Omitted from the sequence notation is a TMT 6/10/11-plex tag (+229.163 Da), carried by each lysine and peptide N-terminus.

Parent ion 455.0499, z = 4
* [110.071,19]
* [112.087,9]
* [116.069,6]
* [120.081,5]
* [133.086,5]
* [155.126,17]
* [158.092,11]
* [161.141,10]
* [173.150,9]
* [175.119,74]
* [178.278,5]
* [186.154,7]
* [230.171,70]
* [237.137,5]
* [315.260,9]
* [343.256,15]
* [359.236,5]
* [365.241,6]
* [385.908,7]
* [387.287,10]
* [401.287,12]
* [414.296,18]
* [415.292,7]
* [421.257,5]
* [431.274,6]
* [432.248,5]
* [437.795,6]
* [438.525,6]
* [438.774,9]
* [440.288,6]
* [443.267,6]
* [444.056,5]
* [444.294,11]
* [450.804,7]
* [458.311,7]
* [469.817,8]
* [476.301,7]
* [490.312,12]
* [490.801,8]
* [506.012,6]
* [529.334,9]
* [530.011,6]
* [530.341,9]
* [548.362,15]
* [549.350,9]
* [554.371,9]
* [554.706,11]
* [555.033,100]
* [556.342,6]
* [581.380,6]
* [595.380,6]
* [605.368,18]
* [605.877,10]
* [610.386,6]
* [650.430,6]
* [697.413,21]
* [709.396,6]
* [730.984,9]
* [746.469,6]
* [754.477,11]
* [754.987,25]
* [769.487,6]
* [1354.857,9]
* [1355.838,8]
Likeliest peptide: LTKHTKFVR (near certain)
Mods: only the fixed ones; Elemental formula: C76[13C]12H148N19[15N]3O18; Theoretical neutral mass: 1816.1656 Da; Precursor error: +2.7 ppm; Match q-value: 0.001; Measured neutral mass: 1816.170 Da
Matched peaks: 110.071 (H immonium), 112.087 (R-NH3 immonium), 120.081 (F immonium), 158.092 (y1-NH3), 175.119 (y1), 230.171 (tag ion), 315.260 (a1), 343.256 (b1), 401.287 (b3 2+), 421.257 (y3), 440.288 (y5 2+), 469.817 (b4 2+), 548.362 (b8 3+)

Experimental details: Species in the dataset: Homo sapiens and Rattus norvegicus. The proteins underwent Arg-C digestion. Fragmentation was carried out by HCD, with Orbitrap Fusion Lumos as the instrument.